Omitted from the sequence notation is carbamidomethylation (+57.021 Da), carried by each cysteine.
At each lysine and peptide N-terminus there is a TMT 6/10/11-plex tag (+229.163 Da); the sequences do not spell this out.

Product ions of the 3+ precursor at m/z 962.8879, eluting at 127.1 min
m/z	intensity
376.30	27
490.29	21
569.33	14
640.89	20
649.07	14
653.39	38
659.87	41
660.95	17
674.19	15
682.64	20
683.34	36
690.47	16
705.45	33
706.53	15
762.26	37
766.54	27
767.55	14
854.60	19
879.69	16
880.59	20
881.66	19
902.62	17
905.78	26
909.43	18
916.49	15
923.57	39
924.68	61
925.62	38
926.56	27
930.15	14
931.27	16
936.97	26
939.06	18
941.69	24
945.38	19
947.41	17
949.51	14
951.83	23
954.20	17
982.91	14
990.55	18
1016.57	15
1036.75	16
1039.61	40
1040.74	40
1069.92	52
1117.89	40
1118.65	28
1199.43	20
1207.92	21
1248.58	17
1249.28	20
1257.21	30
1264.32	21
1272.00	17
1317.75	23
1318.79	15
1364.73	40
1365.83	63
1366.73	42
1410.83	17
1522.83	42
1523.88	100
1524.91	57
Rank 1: ILLLQNDPCLLPEVCLLYNK (confidence 99%)
Mods: only the fixed ones; Calculated monoisotopic mass: 2885.6164 Da; Mass error: +8.8 ppm; Share of listed intensity explained: 24%; Protein match: Zinc finger CCCH-type antiviral protein 1-like (ZC3HAV1L, Q96H79); Location: 155-174; Observed mass: 2885.642 Da
What each peak is: y1 (376.30), y2 (490.29), y3 (653.39), y4 (766.54), y5 (879.69), y9 (1364.73), b9++ (649.07), b10++ (705.45), b11 (1522.83), b11++ (762.26), b17++ (1117.89), b18++ (1199.43), y6 or b7 (1039.61), y4 isotope (767.55)

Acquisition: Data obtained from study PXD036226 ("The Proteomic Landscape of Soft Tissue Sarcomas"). Sample species: Homo sapiens. FFPE deparaffinisation, heat lysis, FASP trypsin digestion, TMT 11-plex labelling with pooled reference (131C), high-pH reversed-phase fractionation into 10 fractions, nanoLC on C18 50 cm, Orbitrap Fusion Lumos SPS-MS3. The sample: material: formalin-fixed paraffin-embedded tumour tissue; clinical group: soft tissue sarcoma; mixed: 10 sarcoma patient samples plus pooled reference; fraction: high-pH fraction 04. Digestion protease: trypsin. The measurements used Orbitrap Fusion Lumos as the mass spectrometer and CID for fragmentation. Fragment masses are of low resolution, good to about 0.5 m/z.